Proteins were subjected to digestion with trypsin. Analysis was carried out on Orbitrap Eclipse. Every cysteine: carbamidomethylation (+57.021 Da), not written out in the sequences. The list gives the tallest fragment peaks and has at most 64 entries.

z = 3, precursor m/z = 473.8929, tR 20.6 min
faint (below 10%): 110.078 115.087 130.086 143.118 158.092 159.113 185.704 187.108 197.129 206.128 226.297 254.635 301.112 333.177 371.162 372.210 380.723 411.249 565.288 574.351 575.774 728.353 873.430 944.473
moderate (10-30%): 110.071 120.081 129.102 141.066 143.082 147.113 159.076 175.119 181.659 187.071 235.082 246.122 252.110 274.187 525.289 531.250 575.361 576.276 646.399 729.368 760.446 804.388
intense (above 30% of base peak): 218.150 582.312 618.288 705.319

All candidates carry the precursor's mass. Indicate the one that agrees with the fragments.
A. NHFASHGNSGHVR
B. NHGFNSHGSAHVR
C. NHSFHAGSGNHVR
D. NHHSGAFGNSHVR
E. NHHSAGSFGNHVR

It's E: NHHSAGSFGNHVR.

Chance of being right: 99%
Annotation:
ion	m/z
immonium H	110.071
immonium F	120.081
y1-NH3	158.092
y1	175.119
y3++	206.128
b2-NH3	235.082
b2	252.110
y4-NH3++	254.635
y2	274.187
b3-H2O	371.162
y3	411.249
y4	525.289
y5-NH3	565.288
y11-H2O++	575.774
y11-NH3++	576.276
y5	582.312
y6	729.368
y8	873.430
y9	944.473
Probably co-isolated: AAVSSSGPDR [z=2] - b2 143.082, y5 531.250, y6 618.288, y7 705.319, y8 804.388